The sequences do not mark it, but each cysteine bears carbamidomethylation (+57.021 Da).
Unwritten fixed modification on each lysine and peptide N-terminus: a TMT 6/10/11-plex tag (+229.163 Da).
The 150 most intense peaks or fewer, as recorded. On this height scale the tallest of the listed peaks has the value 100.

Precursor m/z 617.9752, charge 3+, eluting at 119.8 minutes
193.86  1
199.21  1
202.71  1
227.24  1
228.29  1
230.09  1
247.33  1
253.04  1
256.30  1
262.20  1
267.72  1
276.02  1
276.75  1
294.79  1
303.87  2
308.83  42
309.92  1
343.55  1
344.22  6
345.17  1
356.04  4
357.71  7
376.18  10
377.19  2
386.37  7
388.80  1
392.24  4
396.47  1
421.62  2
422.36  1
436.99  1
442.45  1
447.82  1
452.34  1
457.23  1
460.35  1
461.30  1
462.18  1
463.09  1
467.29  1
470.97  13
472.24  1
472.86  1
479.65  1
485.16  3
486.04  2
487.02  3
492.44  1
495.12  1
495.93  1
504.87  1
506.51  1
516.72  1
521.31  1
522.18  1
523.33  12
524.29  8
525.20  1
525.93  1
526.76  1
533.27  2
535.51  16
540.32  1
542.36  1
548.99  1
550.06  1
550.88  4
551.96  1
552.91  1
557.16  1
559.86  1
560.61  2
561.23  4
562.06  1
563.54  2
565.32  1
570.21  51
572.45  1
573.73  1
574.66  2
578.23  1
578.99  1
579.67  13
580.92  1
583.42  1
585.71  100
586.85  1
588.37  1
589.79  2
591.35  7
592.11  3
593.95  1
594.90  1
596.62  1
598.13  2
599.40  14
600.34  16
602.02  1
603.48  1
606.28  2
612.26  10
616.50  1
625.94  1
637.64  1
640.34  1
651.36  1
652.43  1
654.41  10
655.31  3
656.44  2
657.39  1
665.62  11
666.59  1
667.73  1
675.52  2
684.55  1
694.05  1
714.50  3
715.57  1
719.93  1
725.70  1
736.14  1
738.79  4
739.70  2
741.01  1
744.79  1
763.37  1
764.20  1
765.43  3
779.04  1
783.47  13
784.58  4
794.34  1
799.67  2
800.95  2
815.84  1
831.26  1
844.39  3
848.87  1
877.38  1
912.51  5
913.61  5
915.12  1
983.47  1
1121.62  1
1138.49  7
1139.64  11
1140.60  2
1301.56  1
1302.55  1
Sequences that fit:
- RFT[Phospho]PEEEMFK 0.99
Mods: phosphorylation on T3; Calculated monoisotopic mass: 1850.9044 Da; Mass error: -0.3 ppm; Intensity explained: 61%; Bond coverage: 8 of 9; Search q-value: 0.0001; Taxon: Mus musculus; Stretches of unproven order: P4-E5
Peak identities: 308.83 b3-H3PO4 2+, 376.18 y1, 377.19 y1 M+1, 386.37 b1, 392.24 y4 2+, 470.97 b5 2+, 523.33 y2, 533.27 b2, 535.51 b6 2+, 550.88 b7-H3PO4 2+, 570.21 y7 2+, 585.71 p-H3PO4 3+, 612.26 p-H2O 3+, 654.41 y3, 655.31 y3 M+1, 665.62 b8 2+, 714.50 b3, 715.57 b3 M+1, 738.79 b9 2+, 765.43 y4-H2O, 783.47 y4, 784.58 y4 M+1, 912.51 y5, 1138.49 y7

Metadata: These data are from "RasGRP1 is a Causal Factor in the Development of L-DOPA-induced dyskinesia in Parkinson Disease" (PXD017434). Derived from Mus musculus. The sample: material: striatum; treatment: L-DOPA; extract: phosphopeptide enrichment (Fe-NTA). The protease here was trypsin. Fragmentation: CID; instrument: Orbitrap Fusion. The fragment scans are low resolution (about ±0.5 m/z).